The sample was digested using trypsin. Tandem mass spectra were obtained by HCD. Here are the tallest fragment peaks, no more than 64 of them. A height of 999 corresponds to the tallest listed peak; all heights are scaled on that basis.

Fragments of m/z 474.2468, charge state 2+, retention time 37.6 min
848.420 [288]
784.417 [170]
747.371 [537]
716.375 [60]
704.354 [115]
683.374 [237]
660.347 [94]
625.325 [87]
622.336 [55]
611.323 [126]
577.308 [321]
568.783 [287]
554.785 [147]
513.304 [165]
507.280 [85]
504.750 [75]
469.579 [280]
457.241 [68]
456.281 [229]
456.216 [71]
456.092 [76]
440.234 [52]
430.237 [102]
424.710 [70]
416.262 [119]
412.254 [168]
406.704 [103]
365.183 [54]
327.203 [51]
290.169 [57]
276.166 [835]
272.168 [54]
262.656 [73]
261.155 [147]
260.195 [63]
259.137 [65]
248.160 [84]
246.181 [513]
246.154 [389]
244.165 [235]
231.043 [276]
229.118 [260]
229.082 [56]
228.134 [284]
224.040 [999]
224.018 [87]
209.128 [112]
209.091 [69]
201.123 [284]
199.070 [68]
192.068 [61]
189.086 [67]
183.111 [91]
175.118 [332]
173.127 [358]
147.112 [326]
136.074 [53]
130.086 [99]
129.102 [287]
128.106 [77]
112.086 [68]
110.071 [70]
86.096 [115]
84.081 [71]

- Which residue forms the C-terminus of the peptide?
  K, that is, lysine.

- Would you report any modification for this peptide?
  The answer is yes: oxidation on M4.

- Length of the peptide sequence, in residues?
  Residues: 9.

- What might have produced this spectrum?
  VTSM[Oxidation]TPAPK
Confidence in the match: 99%

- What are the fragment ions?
  y7 747.371, a2 173.127, y1 147.112, y8 848.420, y1-H2O 129.102, b2 201.123, y7-CH4SO 683.374, y2 244.165, y8-CH4SO 784.417, y4 412.254, y5 513.304, y1-NH3 130.086, y6 660.347, b2-H2O 183.111, immonium K-NH3 84.081, y8++ 424.710, y7-H2O++ 365.183